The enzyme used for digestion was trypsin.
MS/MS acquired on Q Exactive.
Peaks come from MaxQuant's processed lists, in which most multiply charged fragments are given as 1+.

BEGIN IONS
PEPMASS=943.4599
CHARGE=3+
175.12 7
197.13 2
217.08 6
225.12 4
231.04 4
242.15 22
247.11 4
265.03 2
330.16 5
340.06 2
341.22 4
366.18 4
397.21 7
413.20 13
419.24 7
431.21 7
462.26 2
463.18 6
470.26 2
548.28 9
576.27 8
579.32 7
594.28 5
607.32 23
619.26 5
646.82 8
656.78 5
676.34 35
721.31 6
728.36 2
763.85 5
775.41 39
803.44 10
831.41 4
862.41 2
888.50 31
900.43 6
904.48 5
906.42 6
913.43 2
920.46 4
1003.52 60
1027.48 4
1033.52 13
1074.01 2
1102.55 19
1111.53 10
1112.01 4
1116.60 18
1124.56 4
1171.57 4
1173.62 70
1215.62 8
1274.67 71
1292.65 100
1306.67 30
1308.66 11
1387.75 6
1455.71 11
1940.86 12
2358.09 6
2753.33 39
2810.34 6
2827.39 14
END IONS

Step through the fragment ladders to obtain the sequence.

Precursor m/z 943.4599 at 3+ works out to 2827.358 Da neutral mass.

y series (read from the C-terminus; start 19.018, water plus a proton):
y1 175.12: +156.10 = R
y3 419.24: +244.12 = a gap that could be F + P, or L/I + M
y4 548.28: +129.04 = E
y5 676.34: +128.06 = Q
y6 775.41: +99.07 = V
y7 888.50: +113.09 = L/I
y8 1003.52: +115.02 = D
y9 1116.60: +113.08 = L/I
y10 1173.62: +57.02 = G
y11 1274.67: +101.05 = T
y12 1387.75: +113.08 = L/I
What is left from the last y ion to MH+: 1440.62 = unidentified residues

Stepping through the b ions from the N-terminus, beginning from a proton (1.007):
b2 242.15: +241.14 = a gap that could be L/I + Q
b3 341.22: +99.07 = V
b4 470.26: +129.04 = E
b5 607.32: +137.06 = H
b7 803.44: +196.12 = a gap that could be P + V
b8 904.48: +101.04 = T
b9 1033.52: +129.04 = E
b 1940.86: +907.34 = unidentified residues

Given the precursor mass, the b ion at 1033.52 and the y ion at 1387.75 break bonds that are 408.10 apart: C(+305.07)

Combined: {241.14}VEH{196.12}TEC[+305.0682]LTGLDLVQE{244.12}R. These steps give only the mass of each gap. Each L may be isoleucine.

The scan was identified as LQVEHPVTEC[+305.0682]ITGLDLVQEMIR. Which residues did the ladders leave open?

Gap 241.14 -> LQ (241.143)
Gap 196.12 -> PV (196.121)
Gap 244.12 -> MI (244.125)
Calculated mass 2827.355 Da; observed 2827.358 Da.

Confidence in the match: very likely, 90%
Assigned peaks: [(175.12, "y1"), (197.13, "internal PV"), (225.12, "b2-NH3"), (242.15, "b2"), (330.16, "y5-NH3++"), (341.22, "b3"), (366.18, "internal VEH"), (419.24, "y3"), (470.26, "b4"), (548.28, "y4"), (579.32, "a5"), (607.32, "b5"), (676.34, "y5"), (721.31, "b10++"), (775.41, "y6"), (803.44, "b7"), (888.50, "y7"), (904.48, "b8"), (913.43, "b14++"), (1003.52, "y8"), (1027.48, "b16++"), (1033.52, "b9"), (1111.53, "y17++"), (1116.60, "y9"), (1173.62, "y10"), (1274.67, "y11"), (1387.75, "y12"), (1940.86, "b15")]